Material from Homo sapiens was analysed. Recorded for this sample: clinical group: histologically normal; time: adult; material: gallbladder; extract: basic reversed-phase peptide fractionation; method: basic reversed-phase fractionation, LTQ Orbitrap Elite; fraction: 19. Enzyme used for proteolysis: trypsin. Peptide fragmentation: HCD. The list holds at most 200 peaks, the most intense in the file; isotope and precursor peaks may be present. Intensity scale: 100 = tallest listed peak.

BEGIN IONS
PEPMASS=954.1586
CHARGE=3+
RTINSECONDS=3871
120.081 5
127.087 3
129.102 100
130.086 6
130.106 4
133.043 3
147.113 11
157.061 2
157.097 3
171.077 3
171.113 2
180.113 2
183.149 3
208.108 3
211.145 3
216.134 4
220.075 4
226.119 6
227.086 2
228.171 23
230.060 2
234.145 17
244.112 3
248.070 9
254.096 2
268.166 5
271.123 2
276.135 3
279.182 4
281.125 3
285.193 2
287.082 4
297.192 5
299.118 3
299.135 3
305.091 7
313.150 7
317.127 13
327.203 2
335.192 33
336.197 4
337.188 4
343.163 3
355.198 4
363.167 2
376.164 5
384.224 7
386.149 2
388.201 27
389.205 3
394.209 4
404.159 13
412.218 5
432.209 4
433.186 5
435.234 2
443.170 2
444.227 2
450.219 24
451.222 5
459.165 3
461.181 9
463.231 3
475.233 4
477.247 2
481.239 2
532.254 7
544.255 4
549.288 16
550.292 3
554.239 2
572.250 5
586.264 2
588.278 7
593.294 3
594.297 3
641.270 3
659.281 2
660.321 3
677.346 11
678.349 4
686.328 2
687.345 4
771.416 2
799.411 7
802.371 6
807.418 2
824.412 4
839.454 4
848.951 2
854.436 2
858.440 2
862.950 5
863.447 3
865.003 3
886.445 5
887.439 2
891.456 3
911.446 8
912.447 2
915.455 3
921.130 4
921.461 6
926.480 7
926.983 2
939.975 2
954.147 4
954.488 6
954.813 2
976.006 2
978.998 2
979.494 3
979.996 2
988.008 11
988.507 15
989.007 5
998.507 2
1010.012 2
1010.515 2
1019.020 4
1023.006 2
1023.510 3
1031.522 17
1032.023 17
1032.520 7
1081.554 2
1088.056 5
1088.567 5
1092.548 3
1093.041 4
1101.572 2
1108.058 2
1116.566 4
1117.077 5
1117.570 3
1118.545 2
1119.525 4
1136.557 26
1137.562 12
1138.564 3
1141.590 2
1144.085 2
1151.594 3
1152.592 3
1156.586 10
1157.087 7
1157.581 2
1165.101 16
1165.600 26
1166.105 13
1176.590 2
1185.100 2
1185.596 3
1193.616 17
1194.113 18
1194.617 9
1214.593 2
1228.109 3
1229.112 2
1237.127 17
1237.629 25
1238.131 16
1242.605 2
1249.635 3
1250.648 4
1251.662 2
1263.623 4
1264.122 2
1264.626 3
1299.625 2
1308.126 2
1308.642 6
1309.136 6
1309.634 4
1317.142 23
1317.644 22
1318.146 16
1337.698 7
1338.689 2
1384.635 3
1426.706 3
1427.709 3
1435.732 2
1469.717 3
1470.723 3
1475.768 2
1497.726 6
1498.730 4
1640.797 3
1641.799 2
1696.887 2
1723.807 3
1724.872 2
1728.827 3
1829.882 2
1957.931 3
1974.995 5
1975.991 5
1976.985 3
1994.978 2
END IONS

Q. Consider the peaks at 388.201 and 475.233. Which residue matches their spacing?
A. The residue mass of serine (S) is 87.032, which matches the gap of 87.032.

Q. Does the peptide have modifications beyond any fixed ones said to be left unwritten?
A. Yes, record carbamidomethylation on C3.

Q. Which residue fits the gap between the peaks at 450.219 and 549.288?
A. Taking the difference yields 99.069, in agreement with valine (V), residue mass 99.068.

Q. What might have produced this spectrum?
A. VKC[Carbamidomethyl]SGPGLSPGMVRANLPQSFQVDTSK (confidence 99%)

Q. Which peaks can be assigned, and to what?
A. 120.081 [Imm-F]; 129.102 [y1-H2O]; 130.086 [y1-NH3]; 130.106 [y1-H2O M+1]; 133.043 [Imm-C(cam)]; 147.113 [y1]; 171.113 [internal GL]; 211.145 [b2-NH3]; 216.134 [y2-H2O]; 220.075 [internal C[Carbamidomethyl]S-CO]; 226.119 [internal PQ]; 228.171 [b2]; 230.060 [internal C[Carbamidomethyl]S-H2O]; 234.145 [y2]; 248.070 [internal C[Carbamidomethyl]S]; 268.166 [internal PGL]; 276.135 [internal FQ]; 287.082 [internal C[Carbamidomethyl]SG-H2O]; 299.135 [internal SGPG]; 305.091 [internal C[Carbamidomethyl]SG]; 313.150 [internal PQS]; 335.192 [y3]; 336.197 [y3 M+1]; 343.163 [internal QVD]; 355.198 [internal PGLS]; 363.167 [internal QSF]; 376.164 [internal KC[Carbamidomethyl]S]; 388.201 [b3]; 389.205 [b3 M+1]; 432.209 [y4-H2O]; 433.186 [internal KC[Carbamidomethyl]SG]; 450.219 [y4]; 451.222 [y4 M+1]; 475.233 [b4]; 532.254 [b5]; 549.288 [y5]; 550.292 [y5 M+1]; 588.278 [internal PQSFQ]; 660.321 [y6-NH3]; 677.346 [y6]; 678.349 [y6 M+1]; 686.328 [b7]; 687.345 [internal PQSFQV]; 771.416 [a8]; 799.411 [b8]; 824.412 [y7]; 854.436 [b17-NH3++]; 862.950 [b17++]; 863.447 [b17++ M+1]; 886.445 [b9]; 911.446 [y8]; 912.447 [y8 M+1]; 921.130 [y26+++]; 921.461 [y26+++ M+1]; 954.147 [parent+++]; 954.488 [parent+++ M+1]; 978.998 [y18-H2O++]; 979.494 [y18-NH3++]; 979.996 [y18-NH3++ M+1]; 988.008 [y18++]; 988.507 [y18++ M+1]; 989.007 [y18++ M+2]; 1010.012 [b20-H2O++]; 1010.515 [b20-H2O++ M+1]; 1019.020 [b20++]; 1023.006 [y19-NH3++]; 1023.510 [y19-NH3++ M+1]; 1031.522 [y19++]; 1032.023 [y19++ M+1]; 1032.520 [y19++ M+2]; 1088.056 [y20++]; 1088.567 [y20++ M+1]; 1092.548 [b21++]; 1093.041 [b21++ M+1]; 1108.058 [y21-NH3++]; 1116.566 [y21++]; 1117.077 [y21++ M+1]; 1117.570 [y21++ M+2]; 1118.545 [y10-H2O]; 1119.525 [y10-NH3]; 1136.557 [y10]; 1137.562 [y10 M+1]; 1138.564 [y10 M+2]; 1156.586 [b22++]; 1157.087 [b22++ M+1]; 1157.581 [b22++ M+2]; 1165.101 [y22++]; 1165.600 [y22++ M+1]; 1166.105 [y22++ M+2]; 1185.100 [y23-NH3++]; 1185.596 [y23-NH3++ M+1]; 1193.616 [y23++]; 1194.113 [y23++ M+1]; 1194.617 [y23++ M+2]; 1237.127 [y24++]; 1237.629 [y24++ M+1]; 1238.131 [y24++ M+2]; 1249.635 [y11]; 1250.648 [y11 M+1]; 1263.623 [b24++]; 1264.122 [b24++ M+1]; 1264.626 [b24++ M+2]; 1308.126 [y25-H2O++]; 1317.142 [y25++]; 1317.644 [y25++ M+1]; 1318.146 [y25++ M+2]; 1974.995 [y18]; 1975.991 [y18 M+1]; 1976.985 [y18 M+2]